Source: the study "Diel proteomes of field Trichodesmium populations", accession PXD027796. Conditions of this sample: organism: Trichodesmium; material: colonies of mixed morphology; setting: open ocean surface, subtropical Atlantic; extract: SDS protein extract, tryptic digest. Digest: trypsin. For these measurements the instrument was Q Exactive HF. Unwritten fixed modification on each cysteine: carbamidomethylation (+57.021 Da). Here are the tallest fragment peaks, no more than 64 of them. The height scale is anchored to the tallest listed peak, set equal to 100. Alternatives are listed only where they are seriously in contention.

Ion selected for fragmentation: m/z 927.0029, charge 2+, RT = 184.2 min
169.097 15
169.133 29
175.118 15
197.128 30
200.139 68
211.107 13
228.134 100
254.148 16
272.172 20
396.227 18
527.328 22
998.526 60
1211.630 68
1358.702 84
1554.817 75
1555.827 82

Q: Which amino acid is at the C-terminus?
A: Arginine, written R.

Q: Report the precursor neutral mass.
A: First m/z − 1.00728, then × 2: 1851.991 Da.

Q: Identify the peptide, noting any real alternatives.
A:
- NIAPVFGGVNLEDIAAPR (prob. 99%)

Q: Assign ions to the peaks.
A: internal AP = 169.097 | internal PV-CO = 169.133 | y1 = 175.118 | internal PV = 197.128 | a2 = 200.139 | b2-NH3 = 211.107 | b2 = 228.134 | y2 = 272.172 | b4 = 396.227 | y5 = 527.328 | y9 = 998.526 | b12 = 1211.630 | y13 = 1358.702 | y15 = 1554.817 | y15 iso1 = 1555.827

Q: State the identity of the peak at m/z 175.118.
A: It is y1 at m/z 175.118: the last residue (R), charge 1+.

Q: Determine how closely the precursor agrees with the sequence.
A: Compared with the calculated m/z (926.9994), the error amounts to +3.7 ppm.

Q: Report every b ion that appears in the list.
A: b2, b4 and b12.